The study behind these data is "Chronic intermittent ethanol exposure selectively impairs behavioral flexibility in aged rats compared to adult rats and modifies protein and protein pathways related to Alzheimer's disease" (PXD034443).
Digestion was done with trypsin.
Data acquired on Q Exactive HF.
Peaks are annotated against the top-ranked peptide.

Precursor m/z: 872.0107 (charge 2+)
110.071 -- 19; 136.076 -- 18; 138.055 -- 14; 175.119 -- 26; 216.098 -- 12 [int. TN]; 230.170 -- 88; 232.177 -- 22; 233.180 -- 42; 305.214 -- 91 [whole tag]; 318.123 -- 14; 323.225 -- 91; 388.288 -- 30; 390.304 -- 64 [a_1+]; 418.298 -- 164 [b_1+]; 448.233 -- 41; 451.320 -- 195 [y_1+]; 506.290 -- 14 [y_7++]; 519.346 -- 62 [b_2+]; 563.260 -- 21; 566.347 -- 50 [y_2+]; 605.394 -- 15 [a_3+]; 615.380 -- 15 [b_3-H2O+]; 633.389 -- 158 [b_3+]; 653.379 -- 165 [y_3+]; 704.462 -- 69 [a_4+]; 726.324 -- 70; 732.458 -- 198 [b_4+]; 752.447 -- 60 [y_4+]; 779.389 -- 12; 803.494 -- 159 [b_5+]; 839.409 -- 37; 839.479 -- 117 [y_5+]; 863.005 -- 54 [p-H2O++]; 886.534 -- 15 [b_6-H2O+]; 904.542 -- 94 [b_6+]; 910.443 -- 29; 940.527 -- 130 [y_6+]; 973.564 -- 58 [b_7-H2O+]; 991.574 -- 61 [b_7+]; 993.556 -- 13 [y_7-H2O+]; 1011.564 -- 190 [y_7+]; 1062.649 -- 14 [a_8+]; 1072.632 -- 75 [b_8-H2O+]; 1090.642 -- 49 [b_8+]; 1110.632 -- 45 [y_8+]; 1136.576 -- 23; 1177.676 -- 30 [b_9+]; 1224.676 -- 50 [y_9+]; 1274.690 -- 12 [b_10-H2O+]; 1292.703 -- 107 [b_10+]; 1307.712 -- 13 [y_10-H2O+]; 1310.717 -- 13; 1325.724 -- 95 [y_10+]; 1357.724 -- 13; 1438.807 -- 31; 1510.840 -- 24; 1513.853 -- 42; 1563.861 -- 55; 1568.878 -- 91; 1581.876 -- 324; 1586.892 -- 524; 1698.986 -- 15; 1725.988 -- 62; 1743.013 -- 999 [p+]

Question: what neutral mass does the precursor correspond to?
Taking the proton mass 1.00728 off the m/z and then multiplying by 2 gives 1742.007 Da.

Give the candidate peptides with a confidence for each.
* (tmtpro)-LTNVATSVSN(deam)K(tmtpro)	99%

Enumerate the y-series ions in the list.
y1, y2, y3, y4, y5, y6, y7, y8, y9 and y10.

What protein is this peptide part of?
Vesicular inhibitory amino acid transporter (Slc32a1, O35458), residues 9 to 19.

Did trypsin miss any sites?
No site was missed.